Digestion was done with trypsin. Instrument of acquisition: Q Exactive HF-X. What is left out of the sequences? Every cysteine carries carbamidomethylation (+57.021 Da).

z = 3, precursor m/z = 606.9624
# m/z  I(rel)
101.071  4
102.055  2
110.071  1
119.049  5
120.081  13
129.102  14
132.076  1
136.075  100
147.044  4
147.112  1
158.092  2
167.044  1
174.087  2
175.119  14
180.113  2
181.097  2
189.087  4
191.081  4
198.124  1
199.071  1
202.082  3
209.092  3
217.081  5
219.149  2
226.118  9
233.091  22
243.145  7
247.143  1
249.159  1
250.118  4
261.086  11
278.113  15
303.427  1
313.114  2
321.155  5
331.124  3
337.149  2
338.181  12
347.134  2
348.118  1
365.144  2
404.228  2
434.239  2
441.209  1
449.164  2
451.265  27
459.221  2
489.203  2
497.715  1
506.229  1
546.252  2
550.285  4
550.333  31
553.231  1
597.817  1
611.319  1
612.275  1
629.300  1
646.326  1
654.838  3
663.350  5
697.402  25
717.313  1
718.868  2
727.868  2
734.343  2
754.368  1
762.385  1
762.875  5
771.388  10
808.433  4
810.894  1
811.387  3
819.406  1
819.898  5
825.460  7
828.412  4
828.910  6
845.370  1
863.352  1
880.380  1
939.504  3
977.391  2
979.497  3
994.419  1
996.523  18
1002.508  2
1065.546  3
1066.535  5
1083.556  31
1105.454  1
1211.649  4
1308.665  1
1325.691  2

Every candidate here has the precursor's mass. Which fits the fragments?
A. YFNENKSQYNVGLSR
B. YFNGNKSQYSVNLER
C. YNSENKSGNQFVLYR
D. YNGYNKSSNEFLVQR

C

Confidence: almost certain, 99%
Peak labels: 136.075 = immonium Y; 550.333 = y4; 1083.556 = y9; 451.265 = y3; 697.402 = y5; 996.523 = y8; 278.113 = b2; 175.119 = y1; 120.081 = immonium F; 338.181 = y2; 261.086 = b2-NH3; 771.388 = y13 2+; 825.460 = y6; 243.145 = int NK; 828.910 = y14 2+ 13C; 217.081 = int SE; 663.350 = y11 2+; 1066.535 = y9-NH3; 762.875 = y13-NH3 2+; 321.155 = y2-NH3; 819.898 = y14-NH3 2+; 250.118 = a2; 828.412 = y14 2+; 101.071 = immonium Q; 1211.649 = y10; 808.433 = y6-NH3; 189.087 = int SE-CO; 939.504 = y7; 202.082 = int NS; 331.124 = int NSE; 1065.546 = y9-H2O; 654.838 = y11-NH3 2+; 979.497 = y8-NH3; 337.149 = a3; 434.239 = y3-NH3; 1325.691 = y11; 365.144 = b3; 718.868 = y12-H2O 2+; 727.868 = y12 2+; 459.221 = int SENK; 219.149 = int FV-CO; 313.114 = int NSE-H2O; 489.203 = b9-NH3 2+; 977.391 = b9-NH3; 102.055 = immonium E; 347.134 = b3-H2O; 174.087 = int NS-CO; 158.092 = y1-NH3; 553.231 = b10-NH3 2+; 762.385 = y13-H2O 2+; 497.715 = b9 2+; 994.419 = b9; 819.406 = y14-H2O 2+; 1105.454 = b10-NH3; 863.352 = b8-NH3; 348.118 = b3-NH3; 247.143 = int FV; 880.380 = b8; 597.817 = y10-NH3 2+; 1308.665 = y11-NH3; 199.071 = int SE-H2O